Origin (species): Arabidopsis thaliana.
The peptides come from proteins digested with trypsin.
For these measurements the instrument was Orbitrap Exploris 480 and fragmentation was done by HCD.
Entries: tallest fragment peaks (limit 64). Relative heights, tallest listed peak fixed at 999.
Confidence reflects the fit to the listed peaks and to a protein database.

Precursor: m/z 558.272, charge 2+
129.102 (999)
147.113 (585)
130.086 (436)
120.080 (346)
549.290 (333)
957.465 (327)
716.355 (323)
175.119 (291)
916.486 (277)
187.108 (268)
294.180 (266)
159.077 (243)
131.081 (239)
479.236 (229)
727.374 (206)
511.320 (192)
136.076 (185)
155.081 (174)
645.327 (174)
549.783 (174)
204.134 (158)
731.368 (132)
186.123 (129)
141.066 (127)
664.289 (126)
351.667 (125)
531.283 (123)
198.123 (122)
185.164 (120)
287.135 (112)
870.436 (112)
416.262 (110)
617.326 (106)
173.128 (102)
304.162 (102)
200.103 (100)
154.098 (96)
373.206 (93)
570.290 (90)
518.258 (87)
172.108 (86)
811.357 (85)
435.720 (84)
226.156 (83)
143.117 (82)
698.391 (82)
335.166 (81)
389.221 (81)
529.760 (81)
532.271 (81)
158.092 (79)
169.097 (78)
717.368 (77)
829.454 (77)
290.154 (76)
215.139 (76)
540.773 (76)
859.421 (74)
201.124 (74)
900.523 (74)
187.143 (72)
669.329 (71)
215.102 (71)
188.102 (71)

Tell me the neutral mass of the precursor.
Neutral mass = 2 × (m/z − 1.00728) = 1114.529 Da.

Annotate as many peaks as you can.
F immonium (120.080), y1-H2O (129.102), y1-NH3 (130.086), a2 (131.081), b2-H2O (141.066), y1 (147.113), b2 (159.077), y2 (294.180), y7++ (435.720), y8++ (479.236), y9++ (529.760), y4 (570.290), y5 (698.391), y7 (870.436), y8 (957.465)

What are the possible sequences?
GTSGDKFEFK (prob. 0.99)
Looks chimeric with: QASLANDQLR (2+, m/z 558.29): y1 (175.119), b2 (200.103), b3 (287.135), y3 (416.262), y5 (645.327), y7 (829.454), y8 (916.486)